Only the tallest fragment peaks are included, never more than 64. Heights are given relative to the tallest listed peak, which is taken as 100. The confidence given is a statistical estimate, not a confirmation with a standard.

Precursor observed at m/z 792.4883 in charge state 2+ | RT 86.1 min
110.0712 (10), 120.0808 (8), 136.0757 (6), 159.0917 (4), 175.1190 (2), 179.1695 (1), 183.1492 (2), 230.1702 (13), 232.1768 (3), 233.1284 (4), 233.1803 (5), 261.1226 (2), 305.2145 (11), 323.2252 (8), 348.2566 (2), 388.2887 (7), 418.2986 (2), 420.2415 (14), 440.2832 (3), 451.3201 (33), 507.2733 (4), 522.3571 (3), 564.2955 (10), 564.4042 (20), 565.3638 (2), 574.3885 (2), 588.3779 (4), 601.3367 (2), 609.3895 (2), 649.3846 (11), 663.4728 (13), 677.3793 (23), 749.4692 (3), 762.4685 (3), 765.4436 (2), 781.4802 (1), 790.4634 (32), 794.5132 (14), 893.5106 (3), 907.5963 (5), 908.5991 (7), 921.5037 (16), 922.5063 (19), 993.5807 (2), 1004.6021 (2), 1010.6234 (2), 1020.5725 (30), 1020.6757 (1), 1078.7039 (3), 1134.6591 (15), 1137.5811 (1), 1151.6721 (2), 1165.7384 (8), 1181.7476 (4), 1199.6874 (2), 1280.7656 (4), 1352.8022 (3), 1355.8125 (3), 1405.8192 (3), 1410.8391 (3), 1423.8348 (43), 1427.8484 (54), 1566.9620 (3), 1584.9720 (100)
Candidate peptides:
1. [TMTpro]-DSGILMVLK[TMTpro] (99%)
Formula: C59[13C]14H128N12[15N]4O19S
Mass error: +0.4 ppm
Backbone bonds with an ion: 8 of 8
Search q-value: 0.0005
Protein: C-x(9)-C motif containing 1 (Cmc1, D3ZTN2)
Organism: Rattus norvegicus
Order taken from the database: none
Assignments:
m/z 305.2145: cleaved tag
m/z 420.2415: b1
m/z 451.3201: y1
m/z 507.2733: b2
m/z 564.2955: b3
m/z 564.4042: y2
m/z 649.3846: a4
m/z 663.4728: y3
m/z 677.3793: b4
m/z 762.4685: a5
m/z 790.4634: b5
m/z 794.5132: y4
m/z 893.5106: a6
m/z 907.5963: y5
m/z 921.5037: b6
m/z 1020.5725: b7
m/z 1020.6757: y6

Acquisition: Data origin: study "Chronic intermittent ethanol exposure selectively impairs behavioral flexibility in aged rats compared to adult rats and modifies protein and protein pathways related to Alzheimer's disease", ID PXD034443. Sample organism: Rattus norvegicus. Sample details: material: hippocampus; time: young adult (8 weeks old at start); tmt mix: ethanol gavage and water gavage rats; fraction: 13. Protein cleavage by trypsin. These spectra were measured on Q Exactive HF.